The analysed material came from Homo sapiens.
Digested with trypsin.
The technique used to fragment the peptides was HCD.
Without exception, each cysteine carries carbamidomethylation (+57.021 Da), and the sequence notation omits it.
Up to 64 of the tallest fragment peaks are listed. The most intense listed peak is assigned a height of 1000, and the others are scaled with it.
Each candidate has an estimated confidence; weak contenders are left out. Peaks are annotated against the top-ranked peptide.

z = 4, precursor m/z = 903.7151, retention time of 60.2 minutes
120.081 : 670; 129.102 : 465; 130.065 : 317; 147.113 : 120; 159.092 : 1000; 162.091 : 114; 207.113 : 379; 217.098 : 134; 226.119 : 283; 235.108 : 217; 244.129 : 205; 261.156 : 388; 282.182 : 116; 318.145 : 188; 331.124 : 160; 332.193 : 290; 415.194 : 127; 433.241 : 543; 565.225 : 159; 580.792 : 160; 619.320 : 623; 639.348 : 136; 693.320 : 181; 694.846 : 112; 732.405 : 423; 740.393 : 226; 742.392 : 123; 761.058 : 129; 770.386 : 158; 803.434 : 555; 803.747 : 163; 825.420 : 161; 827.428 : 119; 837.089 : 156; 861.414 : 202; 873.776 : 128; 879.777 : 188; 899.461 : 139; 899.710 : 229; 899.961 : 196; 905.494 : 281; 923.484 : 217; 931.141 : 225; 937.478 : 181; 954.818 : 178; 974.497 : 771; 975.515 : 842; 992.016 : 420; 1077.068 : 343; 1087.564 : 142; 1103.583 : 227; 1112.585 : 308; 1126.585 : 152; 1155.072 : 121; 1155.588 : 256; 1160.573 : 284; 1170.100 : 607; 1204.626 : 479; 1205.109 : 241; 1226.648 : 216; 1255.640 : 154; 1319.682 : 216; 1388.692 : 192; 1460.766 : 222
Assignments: 147.113 is y1; 261.156 is y2; 332.193 is y3; 433.241 is y4; 619.320 is y5; 732.405 is y6; 803.434 is y7; 1103.583 is y10; 1204.626 is y11; 923.484 is y16++; 992.016 is y17++; 1077.068 is y19++; 1112.585 is y20++; 1170.100 is y21++; 1226.648 is y22++; 1319.682 is y23++; 1126.585 is y31+++; 1155.588 is y32+++; 235.108 is b2; 565.225 is b6; 693.320 is b7; 861.414 is b9; 974.497 is b10; 1160.573 is b11; 580.792 is b11++; 1388.692 is b13; 694.846 is b13++; 1155.072 is b21++; 770.386 is b21+++; 837.089 is b23+++; 879.777 is b24+++; 129.102 is y1-H2O; 244.129 is y2-NH3; 217.098 is b2-H2O; 318.145 is b3-H2O; 1255.640 is b12-H2O; 207.113 is a2; 899.461 is p-NH3++++; 282.182 is int. PAI; 331.124 is int. TGGD; 120.081 is F immonium; 159.092 is W immonium; 899.710 is p-NH3++++ M+1; 899.961 is p-NH3++++ M+2
Call: FSTGGDKPAIWLDAGIHAREWVTQATALWTANK (confidence 99%)
Mods: none | Monoisotopic mass: 3610.8321 Da | Intensity explained: 75% | Protein: Carboxypeptidase A2 (CPA2, P48052) | Species: Homo sapiens | Observed mass: 3610.831 Da | Stretches of unproven order: T3-D6, P8-A9, G15-I16, A18-W21, A25-T26